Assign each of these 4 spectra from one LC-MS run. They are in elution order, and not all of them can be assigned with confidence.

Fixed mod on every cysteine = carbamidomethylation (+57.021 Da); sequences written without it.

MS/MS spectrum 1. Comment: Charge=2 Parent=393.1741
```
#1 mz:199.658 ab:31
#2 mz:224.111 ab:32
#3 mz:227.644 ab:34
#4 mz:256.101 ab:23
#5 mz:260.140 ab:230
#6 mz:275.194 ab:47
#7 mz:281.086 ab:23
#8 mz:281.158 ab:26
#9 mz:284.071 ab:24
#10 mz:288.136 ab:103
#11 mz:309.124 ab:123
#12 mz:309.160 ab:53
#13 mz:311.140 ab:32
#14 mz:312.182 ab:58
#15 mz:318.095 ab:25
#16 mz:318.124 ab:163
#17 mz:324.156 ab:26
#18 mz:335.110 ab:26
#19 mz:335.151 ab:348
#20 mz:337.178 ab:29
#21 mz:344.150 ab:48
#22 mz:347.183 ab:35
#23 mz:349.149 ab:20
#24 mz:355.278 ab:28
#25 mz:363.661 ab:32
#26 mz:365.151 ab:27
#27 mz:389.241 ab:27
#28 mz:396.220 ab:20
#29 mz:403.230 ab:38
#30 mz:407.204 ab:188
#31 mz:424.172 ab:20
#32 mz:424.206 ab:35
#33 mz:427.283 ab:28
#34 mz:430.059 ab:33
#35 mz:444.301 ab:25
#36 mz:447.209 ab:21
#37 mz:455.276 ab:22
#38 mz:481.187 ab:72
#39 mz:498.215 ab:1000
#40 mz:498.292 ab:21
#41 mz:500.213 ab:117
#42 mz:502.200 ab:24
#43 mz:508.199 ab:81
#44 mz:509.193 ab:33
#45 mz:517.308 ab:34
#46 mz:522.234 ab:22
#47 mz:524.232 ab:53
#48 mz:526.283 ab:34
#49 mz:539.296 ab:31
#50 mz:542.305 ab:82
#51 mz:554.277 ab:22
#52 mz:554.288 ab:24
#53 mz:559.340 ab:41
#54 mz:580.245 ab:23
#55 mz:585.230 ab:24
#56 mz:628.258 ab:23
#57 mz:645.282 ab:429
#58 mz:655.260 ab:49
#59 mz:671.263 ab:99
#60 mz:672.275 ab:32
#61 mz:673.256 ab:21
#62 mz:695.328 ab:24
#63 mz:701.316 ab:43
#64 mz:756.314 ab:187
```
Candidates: unassigned
Observed mass: 784.334 Da

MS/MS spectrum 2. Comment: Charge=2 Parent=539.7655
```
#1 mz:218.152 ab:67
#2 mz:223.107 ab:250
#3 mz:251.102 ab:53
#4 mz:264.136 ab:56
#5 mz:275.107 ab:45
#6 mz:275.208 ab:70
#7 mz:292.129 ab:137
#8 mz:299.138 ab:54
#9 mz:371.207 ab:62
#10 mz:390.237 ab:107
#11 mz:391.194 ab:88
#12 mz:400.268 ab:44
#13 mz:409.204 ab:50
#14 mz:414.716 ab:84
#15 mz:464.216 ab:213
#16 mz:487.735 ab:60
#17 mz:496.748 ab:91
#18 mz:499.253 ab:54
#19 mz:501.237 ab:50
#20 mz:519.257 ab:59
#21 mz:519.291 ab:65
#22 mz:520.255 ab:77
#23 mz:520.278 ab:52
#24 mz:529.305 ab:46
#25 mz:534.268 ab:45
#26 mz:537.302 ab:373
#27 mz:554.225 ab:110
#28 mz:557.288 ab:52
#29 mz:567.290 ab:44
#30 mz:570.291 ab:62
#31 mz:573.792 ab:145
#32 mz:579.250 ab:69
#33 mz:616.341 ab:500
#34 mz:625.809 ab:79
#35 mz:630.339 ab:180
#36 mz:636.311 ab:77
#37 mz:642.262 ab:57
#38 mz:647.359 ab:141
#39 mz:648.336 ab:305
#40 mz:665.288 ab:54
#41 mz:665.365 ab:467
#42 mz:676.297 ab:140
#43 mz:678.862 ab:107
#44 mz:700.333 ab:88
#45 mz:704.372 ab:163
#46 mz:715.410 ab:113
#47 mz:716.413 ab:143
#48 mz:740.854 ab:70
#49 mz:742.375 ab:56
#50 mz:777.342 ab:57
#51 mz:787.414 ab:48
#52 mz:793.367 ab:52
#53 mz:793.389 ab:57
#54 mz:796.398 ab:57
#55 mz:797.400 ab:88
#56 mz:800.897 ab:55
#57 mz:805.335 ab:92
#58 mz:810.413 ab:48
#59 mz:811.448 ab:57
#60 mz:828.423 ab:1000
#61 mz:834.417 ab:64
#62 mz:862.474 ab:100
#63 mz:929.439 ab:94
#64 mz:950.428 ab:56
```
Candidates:
1) SYYQFDKK (90%)
Observed mass: 1077.516 Da
Peaks accounted for:
```
#1 mz:218.152 ab:67 "unassigned"
#2 mz:223.107 ab:250 "a2"
#3 mz:251.102 ab:53 "b2"
#4 mz:264.136 ab:56 "internal YQ-CO"
#5 mz:275.107 ab:45 "unassigned"
#6 mz:275.208 ab:70 "y2"
#7 mz:292.129 ab:137 "internal YQ"
#8 mz:299.138 ab:54 "unassigned"
#9 mz:371.207 ab:62 "unassigned"
#10 mz:390.237 ab:107 "y3"
#11 mz:391.194 ab:88 "internal FDK"
#12 mz:400.268 ab:44 "unassigned"
#13 mz:409.204 ab:50 "unassigned"
#14 mz:414.716 ab:84 "y6^2"
#15 mz:464.216 ab:213 "unassigned"
#16 mz:487.735 ab:60 "y7-NH3^2"
#17 mz:496.748 ab:91 "unassigned"
#18 mz:499.253 ab:54 "unassigned"
#19 mz:501.237 ab:50 "unassigned"
#20 mz:519.257 ab:59 "internal QFDK"
#21 mz:519.291 ab:65 "y4-H2O"
#22 mz:520.255 ab:77 "unassigned"
#23 mz:520.278 ab:52 "y4-NH3"
#24 mz:529.305 ab:46 "unassigned"
#25 mz:534.268 ab:45 "unassigned"
#26 mz:537.302 ab:373 "y4"
#27 mz:554.225 ab:110 "internal YQFD"
#28 mz:557.288 ab:52 "unassigned"
#29 mz:567.290 ab:44 "unassigned"
#30 mz:570.291 ab:62 "unassigned"
#31 mz:573.792 ab:145 "unassigned"
#32 mz:579.250 ab:69 "unassigned"
#33 mz:616.341 ab:500 "unassigned"
#34 mz:625.809 ab:79 "unassigned"
#35 mz:630.339 ab:180 "unassigned"
#36 mz:636.311 ab:77 "unassigned"
#37 mz:642.262 ab:57 "unassigned"
#38 mz:647.359 ab:141 "unassigned"
#39 mz:648.336 ab:305 "y5-NH3"
#40 mz:665.288 ab:54 "unassigned"
#41 mz:665.365 ab:467 "y5"
#42 mz:676.297 ab:140 "unassigned"
#43 mz:678.862 ab:107 "unassigned"
#44 mz:700.333 ab:88 "unassigned"
#45 mz:704.372 ab:163 "unassigned"
#46 mz:715.410 ab:113 "unassigned"
#47 mz:716.413 ab:143 "unassigned"
#48 mz:740.854 ab:70 "unassigned"
#49 mz:742.375 ab:56 "unassigned"
#50 mz:777.342 ab:57 "unassigned"
#51 mz:787.414 ab:48 "unassigned"
#52 mz:793.367 ab:52 "unassigned"
#53 mz:793.389 ab:57 "unassigned"
#54 mz:796.398 ab:57 "unassigned"
#55 mz:797.400 ab:88 "unassigned"
#56 mz:800.897 ab:55 "unassigned"
#57 mz:805.335 ab:92 "unassigned"
#58 mz:810.413 ab:48 "y6-H2O"
#59 mz:811.448 ab:57 "unassigned"
#60 mz:828.423 ab:1000 "y6"
#61 mz:834.417 ab:64 "unassigned"
#62 mz:862.474 ab:100 "unassigned"
#63 mz:929.439 ab:94 "unassigned"
#64 mz:950.428 ab:56 "unassigned"
```

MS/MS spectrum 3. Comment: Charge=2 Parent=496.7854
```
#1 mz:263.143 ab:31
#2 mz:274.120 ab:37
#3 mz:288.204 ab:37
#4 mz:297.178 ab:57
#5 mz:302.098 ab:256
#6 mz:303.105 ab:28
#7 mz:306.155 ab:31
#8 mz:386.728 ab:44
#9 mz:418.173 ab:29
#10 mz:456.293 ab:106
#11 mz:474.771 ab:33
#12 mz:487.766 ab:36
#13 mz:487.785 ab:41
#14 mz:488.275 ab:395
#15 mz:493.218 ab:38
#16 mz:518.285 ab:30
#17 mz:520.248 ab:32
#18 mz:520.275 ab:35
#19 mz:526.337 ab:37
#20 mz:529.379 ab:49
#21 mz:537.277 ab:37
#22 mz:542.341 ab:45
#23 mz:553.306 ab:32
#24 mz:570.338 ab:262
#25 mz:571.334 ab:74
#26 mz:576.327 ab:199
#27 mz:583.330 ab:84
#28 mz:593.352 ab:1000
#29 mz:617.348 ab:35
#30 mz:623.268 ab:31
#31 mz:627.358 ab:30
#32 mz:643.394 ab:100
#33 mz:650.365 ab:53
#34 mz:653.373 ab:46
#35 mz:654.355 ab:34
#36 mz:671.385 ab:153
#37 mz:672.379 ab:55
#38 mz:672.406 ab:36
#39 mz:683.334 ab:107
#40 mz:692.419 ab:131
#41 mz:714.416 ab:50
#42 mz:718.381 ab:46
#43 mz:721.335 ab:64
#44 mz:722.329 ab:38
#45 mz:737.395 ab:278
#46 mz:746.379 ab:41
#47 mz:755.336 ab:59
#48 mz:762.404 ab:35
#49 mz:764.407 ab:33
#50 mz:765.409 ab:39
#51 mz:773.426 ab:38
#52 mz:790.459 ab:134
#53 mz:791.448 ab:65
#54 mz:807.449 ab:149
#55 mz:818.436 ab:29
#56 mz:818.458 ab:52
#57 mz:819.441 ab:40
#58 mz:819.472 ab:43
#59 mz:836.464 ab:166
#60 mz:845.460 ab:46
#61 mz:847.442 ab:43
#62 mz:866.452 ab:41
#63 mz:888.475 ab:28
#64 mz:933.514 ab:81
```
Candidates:
1) RVSINTFR (99%)
Observed mass: 991.556 Da
Peaks accounted for:
```
#1 mz:263.143 ab:31 "unassigned"
#2 mz:274.120 ab:37 "unassigned"
#3 mz:288.204 ab:37 "unassigned"
#4 mz:297.178 ab:57 "unassigned"
#5 mz:302.098 ab:256 "unassigned"
#6 mz:303.105 ab:28 "unassigned"
#7 mz:306.155 ab:31 "unassigned"
#8 mz:386.728 ab:44 "unassigned"
#9 mz:418.173 ab:29 "unassigned"
#10 mz:456.293 ab:106 "b4"
#11 mz:474.771 ab:33 "unassigned"
#12 mz:487.766 ab:36 "unassigned"
#13 mz:487.785 ab:41 "precursor-H2O^2"
#14 mz:488.275 ab:395 "precursor-NH3^2"
#15 mz:493.218 ab:38 "unassigned"
#16 mz:518.285 ab:30 "unassigned"
#17 mz:520.248 ab:32 "y4-NH3"
#18 mz:520.275 ab:35 "unassigned"
#19 mz:526.337 ab:37 "unassigned"
#20 mz:529.379 ab:49 "unassigned"
#21 mz:537.277 ab:37 "y4"
#22 mz:542.341 ab:45 "a5"
#23 mz:553.306 ab:32 "b5-NH3"
#24 mz:570.338 ab:262 "b5"
#25 mz:571.334 ab:74 "unassigned"
#26 mz:576.327 ab:199 "unassigned"
#27 mz:583.330 ab:84 "unassigned"
#28 mz:593.352 ab:1000 "unassigned"
#29 mz:617.348 ab:35 "unassigned"
#30 mz:623.268 ab:31 "unassigned"
#31 mz:627.358 ab:30 "unassigned"
#32 mz:643.394 ab:100 "a6"
#33 mz:650.365 ab:53 "y5"
#34 mz:653.373 ab:46 "b6-H2O"
#35 mz:654.355 ab:34 "b6-NH3"
#36 mz:671.385 ab:153 "b6"
#37 mz:672.379 ab:55 "unassigned"
#38 mz:672.406 ab:36 "unassigned"
#39 mz:683.334 ab:107 "unassigned"
#40 mz:692.419 ab:131 "unassigned"
#41 mz:714.416 ab:50 "unassigned"
#42 mz:718.381 ab:46 "unassigned"
#43 mz:721.335 ab:64 "unassigned"
#44 mz:722.329 ab:38 "unassigned"
#45 mz:737.395 ab:278 "y6"
#46 mz:746.379 ab:41 "unassigned"
#47 mz:755.336 ab:59 "unassigned"
#48 mz:762.404 ab:35 "unassigned"
#49 mz:764.407 ab:33 "unassigned"
#50 mz:765.409 ab:39 "unassigned"
#51 mz:773.426 ab:38 "unassigned"
#52 mz:790.459 ab:134 "a7"
#53 mz:791.448 ab:65 "unassigned"
#54 mz:807.449 ab:149 "unassigned"
#55 mz:818.436 ab:29 "unassigned"
#56 mz:818.458 ab:52 "b7"
#57 mz:819.441 ab:40 "y7-NH3"
#58 mz:819.472 ab:43 "unassigned"
#59 mz:836.464 ab:166 "y7"
#60 mz:845.460 ab:46 "unassigned"
#61 mz:847.442 ab:43 "unassigned"
#62 mz:866.452 ab:41 "unassigned"
#63 mz:888.475 ab:28 "unassigned"
#64 mz:933.514 ab:81 "unassigned"
```

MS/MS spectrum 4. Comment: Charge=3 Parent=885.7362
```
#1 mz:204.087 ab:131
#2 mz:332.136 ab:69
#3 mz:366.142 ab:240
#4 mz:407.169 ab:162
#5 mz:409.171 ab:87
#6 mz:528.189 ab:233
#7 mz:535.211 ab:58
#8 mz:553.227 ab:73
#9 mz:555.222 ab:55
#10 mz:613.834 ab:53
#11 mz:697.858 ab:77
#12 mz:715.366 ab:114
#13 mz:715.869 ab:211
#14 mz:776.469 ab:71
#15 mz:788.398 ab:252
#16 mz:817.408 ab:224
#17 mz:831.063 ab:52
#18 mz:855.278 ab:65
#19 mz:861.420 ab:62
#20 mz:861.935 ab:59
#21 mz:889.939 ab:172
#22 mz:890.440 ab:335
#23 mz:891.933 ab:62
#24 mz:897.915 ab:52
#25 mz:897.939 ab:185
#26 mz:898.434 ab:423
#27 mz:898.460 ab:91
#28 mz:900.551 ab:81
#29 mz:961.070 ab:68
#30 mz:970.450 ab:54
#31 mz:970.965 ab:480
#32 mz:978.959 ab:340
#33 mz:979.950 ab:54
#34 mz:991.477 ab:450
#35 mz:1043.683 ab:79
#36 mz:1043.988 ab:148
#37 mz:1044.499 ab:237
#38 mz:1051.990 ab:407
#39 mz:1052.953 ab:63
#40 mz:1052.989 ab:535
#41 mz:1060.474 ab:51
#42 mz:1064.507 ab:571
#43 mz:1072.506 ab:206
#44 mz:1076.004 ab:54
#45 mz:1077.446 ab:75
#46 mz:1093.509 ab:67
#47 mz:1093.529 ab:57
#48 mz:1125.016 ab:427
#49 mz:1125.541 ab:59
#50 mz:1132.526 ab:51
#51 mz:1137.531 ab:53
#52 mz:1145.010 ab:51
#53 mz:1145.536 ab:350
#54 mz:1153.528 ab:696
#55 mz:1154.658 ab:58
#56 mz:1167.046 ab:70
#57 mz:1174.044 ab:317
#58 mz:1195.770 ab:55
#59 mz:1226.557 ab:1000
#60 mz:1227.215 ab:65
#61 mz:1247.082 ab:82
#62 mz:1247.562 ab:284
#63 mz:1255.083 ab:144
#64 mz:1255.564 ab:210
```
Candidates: none found
Observed mass: 2654.187 Da

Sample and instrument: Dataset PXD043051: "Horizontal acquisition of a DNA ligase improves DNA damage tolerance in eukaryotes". The sample was sourced from Adineta vaga. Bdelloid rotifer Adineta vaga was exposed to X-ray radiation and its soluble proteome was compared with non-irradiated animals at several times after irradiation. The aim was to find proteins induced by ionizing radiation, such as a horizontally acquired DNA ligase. Recorded for this sample: material: whole animal soluble protein extract. Digestion of the proteins employed trypsin. Instrument of acquisition: timsTOF Pro.